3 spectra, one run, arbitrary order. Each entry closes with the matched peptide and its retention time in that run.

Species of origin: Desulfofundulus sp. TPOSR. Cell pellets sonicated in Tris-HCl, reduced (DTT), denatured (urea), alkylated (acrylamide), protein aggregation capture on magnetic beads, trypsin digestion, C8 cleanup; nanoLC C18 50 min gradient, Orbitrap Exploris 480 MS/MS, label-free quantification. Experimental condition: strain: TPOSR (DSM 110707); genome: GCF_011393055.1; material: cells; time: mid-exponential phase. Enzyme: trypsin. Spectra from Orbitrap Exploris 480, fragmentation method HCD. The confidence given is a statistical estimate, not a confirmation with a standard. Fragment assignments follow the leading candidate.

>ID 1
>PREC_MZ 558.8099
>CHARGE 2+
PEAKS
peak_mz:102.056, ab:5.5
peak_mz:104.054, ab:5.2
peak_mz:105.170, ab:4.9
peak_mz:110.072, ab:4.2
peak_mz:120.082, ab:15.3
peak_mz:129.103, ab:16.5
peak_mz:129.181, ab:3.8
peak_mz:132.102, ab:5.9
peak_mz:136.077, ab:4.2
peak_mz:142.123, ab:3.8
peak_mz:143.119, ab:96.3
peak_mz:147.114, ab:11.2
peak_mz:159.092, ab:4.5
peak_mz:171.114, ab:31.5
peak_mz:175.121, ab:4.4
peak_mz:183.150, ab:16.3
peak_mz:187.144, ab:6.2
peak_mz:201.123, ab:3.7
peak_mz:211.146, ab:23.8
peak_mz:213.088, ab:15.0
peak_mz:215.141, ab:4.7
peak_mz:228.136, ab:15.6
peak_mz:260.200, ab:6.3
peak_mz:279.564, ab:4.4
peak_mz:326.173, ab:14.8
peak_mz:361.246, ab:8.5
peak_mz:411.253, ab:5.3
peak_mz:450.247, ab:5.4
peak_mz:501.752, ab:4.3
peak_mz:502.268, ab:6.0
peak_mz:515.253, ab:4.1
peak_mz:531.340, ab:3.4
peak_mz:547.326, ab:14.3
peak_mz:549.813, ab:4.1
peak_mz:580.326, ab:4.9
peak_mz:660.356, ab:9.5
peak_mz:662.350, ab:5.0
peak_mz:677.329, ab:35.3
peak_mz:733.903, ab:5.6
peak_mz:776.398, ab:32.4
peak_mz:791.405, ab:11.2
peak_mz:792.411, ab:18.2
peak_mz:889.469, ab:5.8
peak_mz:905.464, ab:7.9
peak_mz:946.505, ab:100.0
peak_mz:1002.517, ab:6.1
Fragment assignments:
- y1-H2O, 129.103
- a2, 143.119
- y1, 147.114
- imm(W), 159.092
- b2, 171.114
- TI-CO internal, 187.144
- TI internal, 215.141
- b3, 228.136
- y2, 260.200
- y3, 361.246
- y4, 547.326
- y5, 662.350
- y6, 776.398
- y8, 946.505
Sequence: AVGLNDWTIK
Match confidence: very strong
RT: 30.0 min

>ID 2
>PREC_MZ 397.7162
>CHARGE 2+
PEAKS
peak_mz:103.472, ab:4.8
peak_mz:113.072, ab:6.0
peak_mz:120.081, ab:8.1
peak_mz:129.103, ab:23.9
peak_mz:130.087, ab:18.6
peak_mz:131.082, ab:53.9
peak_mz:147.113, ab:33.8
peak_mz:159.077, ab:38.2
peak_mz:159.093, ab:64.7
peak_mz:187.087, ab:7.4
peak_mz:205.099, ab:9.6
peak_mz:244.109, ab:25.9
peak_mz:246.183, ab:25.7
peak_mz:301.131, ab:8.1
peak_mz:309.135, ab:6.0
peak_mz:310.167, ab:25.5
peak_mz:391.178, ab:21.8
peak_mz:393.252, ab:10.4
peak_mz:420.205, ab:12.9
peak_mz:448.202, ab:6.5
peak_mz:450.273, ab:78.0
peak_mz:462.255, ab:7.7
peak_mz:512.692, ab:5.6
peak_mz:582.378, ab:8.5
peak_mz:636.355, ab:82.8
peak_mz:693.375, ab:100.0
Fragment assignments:
- imm(F), 120.081
- y1-H2O, 129.103
- y1-NH3, 130.087
- a2, 131.082
- y1, 147.113
- b2, 159.077
- imm(W), 159.093
- GF internal, 205.099
- GW internal, 244.109
- y2, 246.183
- GWG internal, 301.131
- y5-NH3^2, 310.167
- WGF internal, 391.178
- y3, 393.252
- GWGF internal, 448.202
- y4, 450.273
- y5, 636.355
- y6, 693.375
Sequence: TGWGFVK
Match confidence: very strong
RT: 26.4 min

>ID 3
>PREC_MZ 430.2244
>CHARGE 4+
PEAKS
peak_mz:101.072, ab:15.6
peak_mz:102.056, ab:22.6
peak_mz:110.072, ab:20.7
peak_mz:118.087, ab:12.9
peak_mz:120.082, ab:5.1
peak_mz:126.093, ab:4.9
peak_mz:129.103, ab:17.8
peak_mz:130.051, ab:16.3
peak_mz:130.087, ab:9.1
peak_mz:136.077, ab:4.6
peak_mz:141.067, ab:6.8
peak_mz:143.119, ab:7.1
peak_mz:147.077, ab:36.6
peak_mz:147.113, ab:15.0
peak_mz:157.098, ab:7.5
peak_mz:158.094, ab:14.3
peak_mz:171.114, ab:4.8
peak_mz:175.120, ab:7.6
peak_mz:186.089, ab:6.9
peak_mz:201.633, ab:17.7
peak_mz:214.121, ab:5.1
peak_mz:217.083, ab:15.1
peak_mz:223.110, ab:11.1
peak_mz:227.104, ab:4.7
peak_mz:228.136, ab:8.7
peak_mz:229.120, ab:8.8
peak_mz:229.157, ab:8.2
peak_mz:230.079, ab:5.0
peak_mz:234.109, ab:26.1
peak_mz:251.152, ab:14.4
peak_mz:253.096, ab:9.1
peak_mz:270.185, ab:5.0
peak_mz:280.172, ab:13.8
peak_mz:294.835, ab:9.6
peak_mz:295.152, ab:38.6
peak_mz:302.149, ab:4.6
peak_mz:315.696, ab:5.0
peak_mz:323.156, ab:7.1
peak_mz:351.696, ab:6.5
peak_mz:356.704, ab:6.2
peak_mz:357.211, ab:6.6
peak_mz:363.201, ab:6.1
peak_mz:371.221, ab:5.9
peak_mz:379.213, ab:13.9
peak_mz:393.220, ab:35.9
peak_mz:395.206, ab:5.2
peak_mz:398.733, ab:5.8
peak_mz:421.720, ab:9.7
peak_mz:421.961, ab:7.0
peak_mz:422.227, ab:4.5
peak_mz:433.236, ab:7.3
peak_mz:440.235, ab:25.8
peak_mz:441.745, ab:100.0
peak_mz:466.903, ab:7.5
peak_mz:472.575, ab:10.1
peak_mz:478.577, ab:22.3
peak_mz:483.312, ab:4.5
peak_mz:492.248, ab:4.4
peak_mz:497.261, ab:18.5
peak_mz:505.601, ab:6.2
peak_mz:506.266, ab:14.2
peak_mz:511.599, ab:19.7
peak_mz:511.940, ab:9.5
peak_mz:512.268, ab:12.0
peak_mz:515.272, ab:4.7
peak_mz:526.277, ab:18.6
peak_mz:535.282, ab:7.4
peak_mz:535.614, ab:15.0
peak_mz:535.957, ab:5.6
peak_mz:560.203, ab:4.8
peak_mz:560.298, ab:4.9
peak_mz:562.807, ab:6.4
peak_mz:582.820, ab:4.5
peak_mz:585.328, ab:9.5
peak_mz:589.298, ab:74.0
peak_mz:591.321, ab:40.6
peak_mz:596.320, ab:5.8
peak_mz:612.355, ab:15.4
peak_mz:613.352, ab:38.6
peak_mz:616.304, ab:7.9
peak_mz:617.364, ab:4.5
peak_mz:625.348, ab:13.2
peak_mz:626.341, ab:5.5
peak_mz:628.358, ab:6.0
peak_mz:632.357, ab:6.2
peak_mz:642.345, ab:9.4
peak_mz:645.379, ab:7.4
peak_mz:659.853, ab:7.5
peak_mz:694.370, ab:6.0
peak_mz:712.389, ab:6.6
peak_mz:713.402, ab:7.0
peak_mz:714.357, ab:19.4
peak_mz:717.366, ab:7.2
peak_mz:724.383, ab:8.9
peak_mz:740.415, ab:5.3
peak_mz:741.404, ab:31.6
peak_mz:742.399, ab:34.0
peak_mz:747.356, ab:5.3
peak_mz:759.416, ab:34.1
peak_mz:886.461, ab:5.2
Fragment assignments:
- imm(E), 102.056
- imm(H), 110.072
- a2, 158.094
- y1, 175.120
- b2, 186.089
- y4^2, 280.172
- y7^3, 294.835
- y6^2, 393.220
- y7-NH3^2, 433.236
- y11^3, 440.235
- y7^2, 441.745
- y12^3, 478.577
- y8-H2O^2, 497.261
- y8^2, 506.266
- y13^3, 511.599
- y14^3, 535.282
- y9^2, 562.807
- y10-NH3^2, 582.820
- y10^2, 591.321
- y11^2, 659.853
- y12^2, 717.366
Sequence: NAVDHGIEPPEERVR
Match confidence: very strong
RT: 13.5 min